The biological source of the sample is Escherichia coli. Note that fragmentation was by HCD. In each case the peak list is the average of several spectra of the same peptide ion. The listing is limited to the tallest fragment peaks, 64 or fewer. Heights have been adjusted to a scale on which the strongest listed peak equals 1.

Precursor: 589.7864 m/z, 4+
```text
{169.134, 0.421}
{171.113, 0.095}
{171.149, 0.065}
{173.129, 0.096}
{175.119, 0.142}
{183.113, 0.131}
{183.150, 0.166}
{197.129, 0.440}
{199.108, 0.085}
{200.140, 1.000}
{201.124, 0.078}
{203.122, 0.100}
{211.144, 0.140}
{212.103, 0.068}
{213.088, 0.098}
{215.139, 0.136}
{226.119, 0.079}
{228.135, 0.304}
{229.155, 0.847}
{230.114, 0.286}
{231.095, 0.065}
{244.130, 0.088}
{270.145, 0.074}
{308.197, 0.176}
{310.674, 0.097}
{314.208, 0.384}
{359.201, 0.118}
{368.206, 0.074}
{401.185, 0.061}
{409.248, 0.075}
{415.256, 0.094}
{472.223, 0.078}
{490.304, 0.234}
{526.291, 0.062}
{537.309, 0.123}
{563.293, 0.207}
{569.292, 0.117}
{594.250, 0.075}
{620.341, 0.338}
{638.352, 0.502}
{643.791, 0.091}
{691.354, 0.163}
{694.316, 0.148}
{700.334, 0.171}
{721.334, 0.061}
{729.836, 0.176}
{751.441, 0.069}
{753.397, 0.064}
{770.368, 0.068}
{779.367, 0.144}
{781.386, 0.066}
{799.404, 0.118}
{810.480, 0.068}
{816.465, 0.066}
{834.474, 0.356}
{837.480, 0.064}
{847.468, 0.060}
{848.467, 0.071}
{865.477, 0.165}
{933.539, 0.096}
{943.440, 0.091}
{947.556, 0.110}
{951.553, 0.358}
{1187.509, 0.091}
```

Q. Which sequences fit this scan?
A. LADPTAMVVATVDEHDQPYQR
Match confidence: confident, 99%

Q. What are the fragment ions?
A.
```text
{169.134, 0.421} [?]
{171.113, 0.095} [?]
{171.149, 0.065} [?]
{173.129, 0.096} [?]
{175.119, 0.142} [y1+]
{183.113, 0.131} [?]
{183.150, 0.166} [?]
{197.129, 0.440} [?]
{199.108, 0.085} [?]
{200.140, 1.000} [?]
{201.124, 0.078} [?]
{203.122, 0.100} [?]
{211.144, 0.140} [?]
{212.103, 0.068} [?]
{213.088, 0.098} [?]
{215.139, 0.136} [?]
{226.119, 0.079} [?]
{228.135, 0.304} [?]
{229.155, 0.847} [?]
{230.114, 0.286} [?]
{231.095, 0.065} [?]
{244.130, 0.088} [?]
{270.145, 0.074} [?]
{308.197, 0.176} [?]
{310.674, 0.097} [?]
{314.208, 0.384} [?]
{359.201, 0.118} [?]
{368.206, 0.074} [?]
{401.185, 0.061} [?]
{409.248, 0.075} [?]
{415.256, 0.094} [?]
{472.223, 0.078} [y7++]
{490.304, 0.234} [?]
{526.291, 0.062} [?]
{537.309, 0.123} [?]
{563.293, 0.207} [y4+]
{569.292, 0.117} [b6+]
{594.250, 0.075} [?]
{620.341, 0.338} [?]
{638.352, 0.502} [?]
{643.791, 0.091} [y10++]
{691.354, 0.163} [y5+]
{694.316, 0.148} [y11++]
{700.334, 0.171} [b7+]
{721.334, 0.061} [?]
{729.836, 0.176} [y12++]
{751.441, 0.069} [?]
{753.397, 0.064} [?]
{770.368, 0.068} [y13-H2O++]
{779.367, 0.144} [y13++]
{781.386, 0.066} [b8-H2O+]
{799.404, 0.118} [b8+]
{810.480, 0.068} [?]
{816.465, 0.066} [?]
{834.474, 0.356} [?]
{837.480, 0.064} [?]
{847.468, 0.060} [?]
{848.467, 0.071} [?]
{865.477, 0.165} [?]
{933.539, 0.096} [?]
{943.440, 0.091} [y7+]
{947.556, 0.110} [?]
{951.553, 0.358} [?]
{1187.509, 0.091} [y9+]
```

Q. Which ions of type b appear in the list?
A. b6, b7 and b8.

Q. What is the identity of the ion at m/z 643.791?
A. m/z: 643.791 | Ion: y10++ | Description: the last 10 residues (VDEHDQPYQR), charge 2+